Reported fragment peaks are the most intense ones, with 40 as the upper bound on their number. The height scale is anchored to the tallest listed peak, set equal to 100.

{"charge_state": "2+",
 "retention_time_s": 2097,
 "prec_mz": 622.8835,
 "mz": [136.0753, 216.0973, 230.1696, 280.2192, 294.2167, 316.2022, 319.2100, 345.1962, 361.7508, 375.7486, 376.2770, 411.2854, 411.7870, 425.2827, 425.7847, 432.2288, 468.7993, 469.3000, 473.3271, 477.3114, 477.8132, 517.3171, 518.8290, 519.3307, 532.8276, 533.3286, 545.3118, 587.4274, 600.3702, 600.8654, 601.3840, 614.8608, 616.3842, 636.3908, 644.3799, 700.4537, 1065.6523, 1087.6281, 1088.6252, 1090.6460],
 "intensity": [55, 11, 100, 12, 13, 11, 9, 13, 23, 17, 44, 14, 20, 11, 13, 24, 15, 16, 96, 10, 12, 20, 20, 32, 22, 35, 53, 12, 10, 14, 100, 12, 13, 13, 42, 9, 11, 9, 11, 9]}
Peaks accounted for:
y1 376.28
y4 601.38
y5 700.45
b1 345.20
b2 432.23
b3 545.31
b4 644.38
a3 517.32
a4 616.38
tag ion 230.17
Hits:
#1 [TMT6plex]-DSLVPGAK[TMT6plex]: 99%
PTMs: a TMT 6/10/11-plex tag on the N-terminus and a TMT 6/10/11-plex tag on K8
Theoretical neutral mass: 1243.7542 Da
Matched intensity: 42%
Cleavages seen: 5 of 7
From protein: Protein AHNAK2 (AHNAK2, Q8IVF2)
Species: Homo sapiens

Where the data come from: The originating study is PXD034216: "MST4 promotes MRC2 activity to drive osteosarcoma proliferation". The sample derives from Homo sapiens. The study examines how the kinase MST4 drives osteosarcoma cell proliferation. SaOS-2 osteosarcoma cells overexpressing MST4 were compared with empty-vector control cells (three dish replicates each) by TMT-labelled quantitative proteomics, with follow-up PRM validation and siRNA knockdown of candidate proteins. Enzymatic digestion was performed using trypsin. Instrument and fragmentation method: Orbitrap Fusion, HCD.